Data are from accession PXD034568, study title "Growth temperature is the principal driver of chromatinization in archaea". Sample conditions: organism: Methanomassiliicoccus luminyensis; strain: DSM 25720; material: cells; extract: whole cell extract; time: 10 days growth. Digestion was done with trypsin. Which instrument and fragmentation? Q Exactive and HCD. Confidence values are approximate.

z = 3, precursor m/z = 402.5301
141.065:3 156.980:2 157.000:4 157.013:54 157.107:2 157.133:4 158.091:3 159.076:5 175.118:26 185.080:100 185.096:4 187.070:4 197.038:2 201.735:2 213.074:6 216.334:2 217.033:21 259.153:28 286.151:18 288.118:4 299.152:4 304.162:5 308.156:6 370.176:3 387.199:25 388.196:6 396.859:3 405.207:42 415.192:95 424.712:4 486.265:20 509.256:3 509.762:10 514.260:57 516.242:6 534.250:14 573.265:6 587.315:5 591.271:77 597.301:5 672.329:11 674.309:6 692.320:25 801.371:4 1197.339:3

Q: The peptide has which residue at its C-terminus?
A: That is arginine (R).

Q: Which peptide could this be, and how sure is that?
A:
* REEVTGETER (99%)

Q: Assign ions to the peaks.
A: int. TG-H2O 141.065, y1-H2O 157.107, y1-NH3 158.091, int. TG 159.076, y1 175.118, int. GE 187.070, b2 286.151, int. TGE 288.118, b5-H2O^2 299.152, y2 304.162, b5^2 308.156, a3 387.199, y3 405.207, b3 415.192, a4 486.265, b4 514.260, y4-H2O 516.242, y4 534.250, y5-H2O 573.265, y5 591.271, b5-H2O 597.301, b6 672.329, y6-H2O 674.309, y6 692.320, b7 801.371

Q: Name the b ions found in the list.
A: b2, b3, b4, b5, b6 and b7.

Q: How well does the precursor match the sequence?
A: Referenced to the computed m/z of 402.5301, the error is +0.1 ppm.

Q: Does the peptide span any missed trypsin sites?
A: 1 found, after R1.

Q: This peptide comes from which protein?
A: AAA family ATPase, CDC48 subfamily protein (MMINT_14960, R9T831, Methanomassiliicoccus intestinalis), residues 288 to 297 (other genes whose proteins hold it: 1).